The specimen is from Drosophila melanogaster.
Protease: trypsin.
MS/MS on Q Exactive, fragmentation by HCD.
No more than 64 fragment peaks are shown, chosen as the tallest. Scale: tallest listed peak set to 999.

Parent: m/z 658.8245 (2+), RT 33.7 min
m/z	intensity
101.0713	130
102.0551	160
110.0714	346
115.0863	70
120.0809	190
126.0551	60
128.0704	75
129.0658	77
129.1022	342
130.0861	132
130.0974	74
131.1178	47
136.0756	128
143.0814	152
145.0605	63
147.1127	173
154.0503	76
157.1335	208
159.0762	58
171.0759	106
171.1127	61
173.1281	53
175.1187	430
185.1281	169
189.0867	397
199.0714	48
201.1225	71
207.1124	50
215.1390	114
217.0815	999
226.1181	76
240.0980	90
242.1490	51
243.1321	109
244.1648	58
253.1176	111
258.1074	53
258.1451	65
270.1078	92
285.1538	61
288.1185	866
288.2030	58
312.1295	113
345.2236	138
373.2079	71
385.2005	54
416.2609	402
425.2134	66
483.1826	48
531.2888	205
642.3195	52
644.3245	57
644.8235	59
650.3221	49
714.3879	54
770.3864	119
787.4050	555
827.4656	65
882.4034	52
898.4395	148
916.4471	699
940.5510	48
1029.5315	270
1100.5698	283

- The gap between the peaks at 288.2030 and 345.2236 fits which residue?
  The gap amounts to 57.0206; the matching residue is glycine (G) at residue mass 57.0215.

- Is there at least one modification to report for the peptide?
  No modification to report.

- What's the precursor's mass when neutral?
  1315.634 Da, calculated as (m/z − 1.00728) × 2.

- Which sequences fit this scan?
  1. SEALEQQDAGLR, probability 99%

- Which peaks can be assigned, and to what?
  217.0815  b2
288.1185  b3
916.4471  y8
787.4050  y7
175.1187  y1
416.2609  y4
189.0867  a2
1100.5698  y10
1029.5315  y9
157.1335  internal AL-CO
531.2888  y5
185.1281  internal AL
102.0551  imm E
898.4395  y8-H2O
345.2236  y3
101.0713  imm Q
215.1390  internal LE-CO
243.1321  internal LE
270.1078  b3-H2O
240.0980  internal EQ-H2O
129.0658  internal AG
171.1127  internal GL
288.2030  y2
385.2005  y7-H2O++
258.1074  internal EQ
642.3195  y6-NH3
242.1490  internal AGL
199.0714  b2-H2O